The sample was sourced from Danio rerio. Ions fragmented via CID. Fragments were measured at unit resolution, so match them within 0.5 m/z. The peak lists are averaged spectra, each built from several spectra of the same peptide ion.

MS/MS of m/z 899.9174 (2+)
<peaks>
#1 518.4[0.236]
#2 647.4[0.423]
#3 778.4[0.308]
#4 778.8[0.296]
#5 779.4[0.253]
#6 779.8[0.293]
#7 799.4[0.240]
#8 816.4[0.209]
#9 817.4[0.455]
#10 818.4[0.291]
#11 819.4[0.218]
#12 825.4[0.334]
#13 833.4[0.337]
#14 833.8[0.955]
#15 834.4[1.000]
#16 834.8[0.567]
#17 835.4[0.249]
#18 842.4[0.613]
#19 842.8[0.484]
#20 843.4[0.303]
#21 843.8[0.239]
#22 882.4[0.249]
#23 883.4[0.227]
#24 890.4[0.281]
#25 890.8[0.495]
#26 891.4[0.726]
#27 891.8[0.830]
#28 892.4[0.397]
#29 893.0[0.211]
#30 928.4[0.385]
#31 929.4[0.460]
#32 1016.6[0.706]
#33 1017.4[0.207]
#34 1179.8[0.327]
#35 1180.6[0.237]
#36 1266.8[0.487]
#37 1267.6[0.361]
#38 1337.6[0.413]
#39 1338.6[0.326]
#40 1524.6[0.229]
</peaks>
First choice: DQSMASYAQGIENEKK
Match probability: 99%
Modified residues: none
Elemental formula: C74H119N21O29S
Calculated mass: 1797.8203 Da
Intensity explained: 43%
Bond coverage: 10 of 15
Marked peaks:
| m/z | ion |
|---|---|
| 518.4 | y4 |
| 647.4 | y5 |
| 817.4 | y7 |
| 1016.6 | y9 |
| 1179.8 | y10 |
| 1266.8 | y11 |
| 1337.6 | y12 |
| 778.4 | y14^2+ |
| 842.4 | y15^2+ |
| 1524.6 | b14 |
| 799.4 | y7-H2O |
| 891.4 | prec-H2O^2+ |
| 891.8 | prec-NH3^2+ |
| 818.4 | y7 isotope |
| 1017.4 | y9 isotope |
| 1338.6 | y12 isotope |